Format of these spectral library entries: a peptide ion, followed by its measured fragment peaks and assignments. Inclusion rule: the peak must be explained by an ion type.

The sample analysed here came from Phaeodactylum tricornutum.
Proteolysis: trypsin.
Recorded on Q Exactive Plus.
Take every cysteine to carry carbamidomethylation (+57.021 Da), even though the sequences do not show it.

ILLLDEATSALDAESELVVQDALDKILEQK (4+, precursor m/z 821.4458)
227.176 999 b2+
229.118 293 int LD
243.134 79 int EL
244.130 164 int DK
245.076 183 int DE
257.160 186 y2-H2O+
258.144 272 y2-NH3+
275.171 237 y2+
300.155 211 int ALD
316.115 261 int DEA
330.167 343 int SEL
340.259 420 b3+
342.201 184 int LLD
386.202 154 y3-H2O+
387.190 81 y3-NH3+
404.214 188 y3+
429.236 168 int SELV
517.298 289 y4+
630.383 137 y5+
642.340 128 y11-NH3++
697.411 185 b6+
700.393 470 y12++
749.928 335 y13++
758.481 251 y6+
768.452 240 b7+
806.474 252 y14++
873.498 135 y7+
914.503 500 y16++
938.510 186 b9-H2O+
970.519 117 y17-NH3++
979.032 251 y17++
986.584 129 y8+
1009.545 256 b10-H2O+
1014.541 188 y18++
1015.052 266 y18++ isotope
1027.553 142 b10+
1057.628 291 y9+
1072.062 394 y19++
1128.600 160 y20++
1154.629 140 y10-H2O+
1172.660 417 y10+
1283.684 188 y11-NH3+
1300.706 381 y11+
1399.778 707 y12+
1498.854 223 y13+
Reliability: secure

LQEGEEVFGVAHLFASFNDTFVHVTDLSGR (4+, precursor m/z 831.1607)
229.117 60 int EV
230.113 71 int QE-CO
232.140 54 y2+
237.134 151 int VH
242.149 830 b2+
251.149 54 int HL
258.108 131 int QE
298.102 196 int EGE-H2O
316.113 208 int EGE
348.190 59 int TFV
371.190 121 b3+
432.256 414 y4+
442.731 428 y8++
492.267 130 y9++
547.283 62 y5+
616.324 139 y11++
648.331 767 y6+
722.354 58 y13-NH3++
747.398 661 y7+
797.398 66 y22+++
847.913 61 y15++
867.420 59 y8-NH3+
884.456 999 y8+
956.959 240 y17++
983.528 375 y9+
1013.492 133 y18++
1082.024 136 y19++
1117.554 145 y20++
1130.587 198 y10+
1195.583 122 y22++
1231.640 207 y11+
1279.603 77 b12-NH3+
1912.918 55 y17+
Reliability: secure

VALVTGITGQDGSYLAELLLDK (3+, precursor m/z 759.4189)
157.133 72 int AL-CO
159.076 80 int TG
171.112 544 b2+
185.128 200 int AL
185.164 264 int LV-CO
186.086 136 int GQ
199.180 147 int LL-CO
201.087 131 int AE
201.123 304 int VT
213.159 79 int LV
215.138 124 int IT
227.175 208 int LL
243.133 66 int EL
244.092 63 int QD
244.129 68 y2-H2O+
262.139 582 y2+
272.160 142 int TGI
284.196 874 b3+
314.170 333 int LAE
355.269 156 a4+
375.223 514 y3+
383.263 122 b4+
385.244 68 int ALVT
402.161 196 int TGQD
427.253 263 int LAEL
466.300 60 b5-H2O+
488.306 382 y4+
541.335 242 b6+
601.391 351 y5+
654.417 185 b7+
730.438 369 y6+
801.469 999 y7+
914.555 579 y8+
1077.621 353 y9+
1181.618 144 b13-H2O+
1336.697 207 y12+
Reliability: secure

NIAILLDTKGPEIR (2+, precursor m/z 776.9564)
157.133 82 int IA-CO
175.119 269 y1+
185.128 123 int IA
199.180 48 int IL-CO
200.139 786 a2+
227.174 72 int IL
228.134 960 b2+
271.176 67 a3+
282.144 62 b3-NH3+
288.202 267 y2+
298.211 92 int IAI
299.170 999 b3+
384.260 44 a4+
412.254 368 b4+
508.312 44 b5-NH3+
514.295 62 y4+
514.787 49 y9++
525.336 110 b5+
571.321 450 y5+
627.873 86 y11++
663.392 213 y12++
699.410 109 y6+
800.460 382 y7+
915.486 438 y8+
1028.571 553 y9+
1141.655 707 y10+
1254.739 251 y11+
1325.782 349 y12+
Reliability: secure

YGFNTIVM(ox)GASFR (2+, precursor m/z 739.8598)
120.081 999 imm(F)
136.075 407 imm(Y)
159.076 43 int AS
175.119 221 y1+
177.102 69 int GF-CO
187.143 59 int TI-CO
193.097 51 a2+
197.128 52 int TI-H2O
198.087 65 int NT-H2O
205.097 49 int GF
215.138 51 int TI
216.097 90 int NT
221.091 206 b2+
262.118 141 int FN
319.139 50 int GFN
322.186 48 y2+
345.154 60 int FNT-H2O
363.165 47 int FNT
368.159 57 b3+
392.195 46 y7++
409.219 105 y3+
482.203 50 b4+
537.278 233 y5+
565.236 63 b5-H2O+
620.313 226 y6-CH4SO+
684.310 243 y6+
719.381 596 y7-CH4SO+
783.379 410 y7+
832.466 275 y8-CH4SO+
896.464 183 y8+
933.513 186 y9-CH4SO+
997.512 117 y9+
1047.556 151 y10-CH4SO+
1111.553 90 y10+
Reliability: secure